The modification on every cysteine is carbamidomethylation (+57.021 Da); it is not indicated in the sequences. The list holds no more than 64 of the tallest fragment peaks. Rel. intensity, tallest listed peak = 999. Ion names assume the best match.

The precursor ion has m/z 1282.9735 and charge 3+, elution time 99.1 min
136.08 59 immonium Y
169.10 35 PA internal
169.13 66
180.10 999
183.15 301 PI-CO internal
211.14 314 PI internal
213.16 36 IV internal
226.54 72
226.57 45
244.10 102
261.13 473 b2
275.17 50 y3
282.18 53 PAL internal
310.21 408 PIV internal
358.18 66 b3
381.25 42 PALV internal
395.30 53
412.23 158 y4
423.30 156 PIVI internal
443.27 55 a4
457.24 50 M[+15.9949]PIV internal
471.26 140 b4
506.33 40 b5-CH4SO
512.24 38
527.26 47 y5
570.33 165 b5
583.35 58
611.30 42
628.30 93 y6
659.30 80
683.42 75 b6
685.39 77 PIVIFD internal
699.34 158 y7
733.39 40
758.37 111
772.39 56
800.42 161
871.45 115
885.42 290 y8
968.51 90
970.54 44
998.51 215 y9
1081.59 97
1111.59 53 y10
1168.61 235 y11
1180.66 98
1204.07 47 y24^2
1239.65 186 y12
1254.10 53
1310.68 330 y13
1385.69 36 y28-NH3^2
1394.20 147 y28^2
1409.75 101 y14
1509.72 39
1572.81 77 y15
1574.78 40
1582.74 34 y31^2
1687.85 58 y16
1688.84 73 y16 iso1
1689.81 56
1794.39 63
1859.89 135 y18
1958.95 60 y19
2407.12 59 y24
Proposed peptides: {"IM[+15.9949]PIVIFDDPALVGGNGYVGDDYVAAGIIWATDHGAK": "confident"}
Monoisotopic mass: 3845.8975 Da
Precursor mass error: +0.3 ppm
Matched intensity: 66%
Cleavages seen: 23 of 36
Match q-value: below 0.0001
Observed mass: 3845.899 Da

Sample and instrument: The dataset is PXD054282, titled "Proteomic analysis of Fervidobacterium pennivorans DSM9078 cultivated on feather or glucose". The sample is from Fervidobacterium pennivorans DSM 9078. Experimental condition: strain: DSM 9078; genome: CP003260. Digestion of the proteins employed trypsin. The measurements were made on Orbitrap Exploris 480.